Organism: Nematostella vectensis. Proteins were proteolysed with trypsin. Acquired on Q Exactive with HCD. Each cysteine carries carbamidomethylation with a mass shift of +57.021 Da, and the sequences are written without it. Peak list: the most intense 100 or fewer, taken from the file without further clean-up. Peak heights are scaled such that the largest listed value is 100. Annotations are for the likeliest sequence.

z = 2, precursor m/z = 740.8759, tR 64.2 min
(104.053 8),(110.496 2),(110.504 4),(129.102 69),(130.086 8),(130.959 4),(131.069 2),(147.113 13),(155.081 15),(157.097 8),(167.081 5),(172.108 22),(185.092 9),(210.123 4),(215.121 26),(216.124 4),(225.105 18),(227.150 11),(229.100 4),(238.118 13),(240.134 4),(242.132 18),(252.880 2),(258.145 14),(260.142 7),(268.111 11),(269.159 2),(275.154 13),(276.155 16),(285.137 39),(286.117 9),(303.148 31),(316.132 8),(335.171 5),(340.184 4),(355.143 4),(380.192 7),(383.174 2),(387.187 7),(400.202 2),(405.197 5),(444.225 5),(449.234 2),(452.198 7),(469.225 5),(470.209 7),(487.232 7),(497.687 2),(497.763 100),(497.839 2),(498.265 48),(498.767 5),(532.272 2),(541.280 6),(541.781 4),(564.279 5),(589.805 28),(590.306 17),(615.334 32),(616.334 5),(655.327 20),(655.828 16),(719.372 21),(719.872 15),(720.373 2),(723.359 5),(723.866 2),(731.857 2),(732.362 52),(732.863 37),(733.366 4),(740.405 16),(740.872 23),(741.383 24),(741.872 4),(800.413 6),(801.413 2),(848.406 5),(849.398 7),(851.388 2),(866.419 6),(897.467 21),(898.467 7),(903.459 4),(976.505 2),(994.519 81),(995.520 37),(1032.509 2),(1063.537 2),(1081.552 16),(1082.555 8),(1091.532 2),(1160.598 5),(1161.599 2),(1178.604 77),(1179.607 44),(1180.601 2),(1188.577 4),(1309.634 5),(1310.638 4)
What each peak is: 147.113 y1 +K, 276.155 y2 +E, 405.197 y3 +E, 615.334 y5 +PL, 800.413 y7 +GQ, 897.467 y8 +P, 449.234 y8 2+, 994.519 y9 +P, 497.763 y9 2+, 1081.552 y10 +S, 541.280 y10 2+, 1178.604 y11 +P, 589.805 y11 2+, 1309.634 y12 +M, 655.327 y12 2+, 172.108 b1 +[Carbamyl]-K, 303.148 b2 +M, 400.202 b3 +P, 487.232 b4 +S, 866.419 b8, 129.102 y1-H2O, 130.086 y1-NH3, 258.145 y2-H2O, 387.187 y3-H2O, 976.505 y9-H2O, 1063.537 y10-H2O, 532.272 y10-H2O 2+, 1160.598 y11-H2O, 285.137 b2-H2O, 383.174 b3-NH3, 469.225 b4-H2O, 470.209 b4-NH3, 848.406 b8-H2O, 849.398 b8-NH3, 1188.577 b11-NH3, 275.154 a2, 732.362 parent-NH3 2+, 740.872 parent 2+, 155.081 internal PG, 157.097 internal PS-CO, 167.081 internal PS-H2O, 185.092 internal PS, 229.100 internal MP, 316.132 internal MPS, 340.184 internal PLE, 380.192 internal PPGQ, 564.279 internal PSPPGQ, 104.053 imm(M), 498.265 y9 2+ isotope, 498.767 y9 2+ 2nd isotope, 541.781 y10 2+ isotope, 590.306 y11 2+ isotope, 616.334 y5 isotope, 655.828 y12 2+ isotope, 732.863 parent-NH3 2+ isotope, 733.366 parent-NH3 2+ 2nd isotope, 801.413 y7 isotope, 898.467 y8 isotope, 995.520 y9 isotope, 1082.555 y10 isotope, 1161.599 y11-H2O isotope, 1179.607 y11 isotope, 1180.601 y11 2nd isotope, 1310.638 y12 isotope
Interpretation: [Carbamyl]-KMPSPPGQPLEEK, 0.90
Molecular formula: C64H105N17O21S; Backbone bonds with an ion: 10 of 12; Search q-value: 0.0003; Observed mass: 1479.737 Da